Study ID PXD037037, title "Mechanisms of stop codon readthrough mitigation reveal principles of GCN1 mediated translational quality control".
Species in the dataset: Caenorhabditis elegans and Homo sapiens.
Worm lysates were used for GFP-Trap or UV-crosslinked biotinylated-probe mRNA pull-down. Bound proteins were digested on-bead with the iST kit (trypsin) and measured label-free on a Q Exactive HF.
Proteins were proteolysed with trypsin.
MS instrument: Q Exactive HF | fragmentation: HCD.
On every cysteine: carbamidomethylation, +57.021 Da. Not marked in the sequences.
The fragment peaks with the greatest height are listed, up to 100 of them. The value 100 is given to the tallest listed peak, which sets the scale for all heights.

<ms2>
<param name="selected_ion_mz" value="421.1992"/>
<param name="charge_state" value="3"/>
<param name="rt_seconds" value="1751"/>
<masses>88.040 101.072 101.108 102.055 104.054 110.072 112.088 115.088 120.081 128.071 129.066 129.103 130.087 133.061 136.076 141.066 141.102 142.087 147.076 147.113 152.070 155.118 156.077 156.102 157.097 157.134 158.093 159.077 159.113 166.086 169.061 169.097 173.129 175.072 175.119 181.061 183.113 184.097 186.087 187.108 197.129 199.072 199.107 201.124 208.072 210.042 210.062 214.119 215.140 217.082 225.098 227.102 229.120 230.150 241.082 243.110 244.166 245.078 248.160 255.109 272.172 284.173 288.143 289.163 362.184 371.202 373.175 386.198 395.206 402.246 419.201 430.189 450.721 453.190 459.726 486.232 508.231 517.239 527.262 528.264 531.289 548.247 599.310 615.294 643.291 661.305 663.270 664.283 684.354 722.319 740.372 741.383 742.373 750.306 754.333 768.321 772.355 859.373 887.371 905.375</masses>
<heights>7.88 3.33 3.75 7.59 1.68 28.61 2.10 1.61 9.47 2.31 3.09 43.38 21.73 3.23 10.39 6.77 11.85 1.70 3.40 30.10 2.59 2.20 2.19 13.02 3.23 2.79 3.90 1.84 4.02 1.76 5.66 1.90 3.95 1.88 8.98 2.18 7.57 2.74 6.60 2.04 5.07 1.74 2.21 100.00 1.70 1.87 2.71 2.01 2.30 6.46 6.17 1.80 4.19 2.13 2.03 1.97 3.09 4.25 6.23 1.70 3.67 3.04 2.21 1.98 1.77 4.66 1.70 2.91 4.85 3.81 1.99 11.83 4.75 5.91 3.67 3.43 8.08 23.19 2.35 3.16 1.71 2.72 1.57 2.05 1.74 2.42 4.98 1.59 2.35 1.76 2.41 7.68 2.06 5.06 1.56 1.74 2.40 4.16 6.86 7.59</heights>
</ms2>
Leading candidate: DIDEFRDSHK (high, 99%)
Modifications: none
Precursor error: +1.8 ppm
Explained intensity: 56%
Measured neutral mass: 1260.576 Da
Residues the ladder does not order: D1-I2, F5-R6
Peak annotations: {"88.040": "a(1)", "101.108": "imm(K)", "102.055": "imm(E)", "110.072": "imm(H)", "112.088": "imm(R-NH3)", "120.081": "imm(F)", "129.103": "y(1)-H2O", "130.087": "y(1)-NH3", "147.113": "y(1)", "201.124": "a(2)", "217.082": "internal DE-CO", "225.098": "internal SH", "229.120": "b(2)", "245.078": "internal DE", "284.173": "y(2)", "371.202": "y(3)", "386.198": "y(6)-H2O++", "395.206": "y(6)++", "419.201": "internal FRD", "450.721": "y(7)-H2O++", "459.726": "y(7)++", "486.232": "y(4)", "508.231": "y(8)-H2O++", "517.239": "y(8)++", "548.247": "internal DEFR"}